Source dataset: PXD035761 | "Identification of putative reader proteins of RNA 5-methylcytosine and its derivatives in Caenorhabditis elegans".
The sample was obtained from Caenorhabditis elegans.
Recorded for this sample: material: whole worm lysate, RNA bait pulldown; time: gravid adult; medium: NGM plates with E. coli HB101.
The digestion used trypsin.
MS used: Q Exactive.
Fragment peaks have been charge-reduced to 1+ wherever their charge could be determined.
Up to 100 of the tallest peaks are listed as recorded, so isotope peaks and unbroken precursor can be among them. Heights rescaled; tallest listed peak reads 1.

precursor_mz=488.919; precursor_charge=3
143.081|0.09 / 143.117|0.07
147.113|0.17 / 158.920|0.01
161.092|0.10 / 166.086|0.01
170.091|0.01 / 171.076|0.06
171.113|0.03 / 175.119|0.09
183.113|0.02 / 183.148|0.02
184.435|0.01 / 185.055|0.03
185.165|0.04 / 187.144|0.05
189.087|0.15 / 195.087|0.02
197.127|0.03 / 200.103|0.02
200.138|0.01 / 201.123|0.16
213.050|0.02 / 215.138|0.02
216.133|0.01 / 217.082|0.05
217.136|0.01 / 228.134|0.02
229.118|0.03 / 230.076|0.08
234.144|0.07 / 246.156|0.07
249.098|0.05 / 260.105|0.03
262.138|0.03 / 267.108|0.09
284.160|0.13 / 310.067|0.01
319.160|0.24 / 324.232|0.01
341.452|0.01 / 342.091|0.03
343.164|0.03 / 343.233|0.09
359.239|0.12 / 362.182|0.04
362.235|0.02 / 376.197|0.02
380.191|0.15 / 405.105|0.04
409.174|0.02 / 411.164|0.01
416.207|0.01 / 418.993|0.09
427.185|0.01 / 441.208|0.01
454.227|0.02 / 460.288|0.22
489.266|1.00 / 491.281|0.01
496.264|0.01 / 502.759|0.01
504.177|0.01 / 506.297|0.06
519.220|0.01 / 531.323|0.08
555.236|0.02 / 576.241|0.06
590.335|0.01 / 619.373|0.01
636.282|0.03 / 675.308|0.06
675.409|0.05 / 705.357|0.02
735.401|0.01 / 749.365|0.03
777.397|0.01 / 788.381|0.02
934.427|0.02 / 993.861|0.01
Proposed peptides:
* EHLPIDNDATIAR - 0.99
Matched intensity: 22% | Backbone bonds with an ion: 9 of 12 | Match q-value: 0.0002 | Protein: Mediator of RNA polymerase II transcription subunit 1.1 (sop-3, Q9N4G4) | Residues: 69-81 | Measured neutral mass: 1463.735 Da | Stretches of unproven order: E1-H2, P4-I5, N7-D8
Identified fragments: 460.288 -> y4, 380.191 -> b3, 359.239 -> y3, 175.119 -> y1, 267.108 -> b2, 531.323 -> y5, 246.156 -> y2, 249.098 -> b2-H2O, 362.182 -> b3-H2O, 343.164 -> IDN internal, 934.427 -> b8, 705.357 -> b6, 555.236 -> PIDND internal, 590.335 -> b5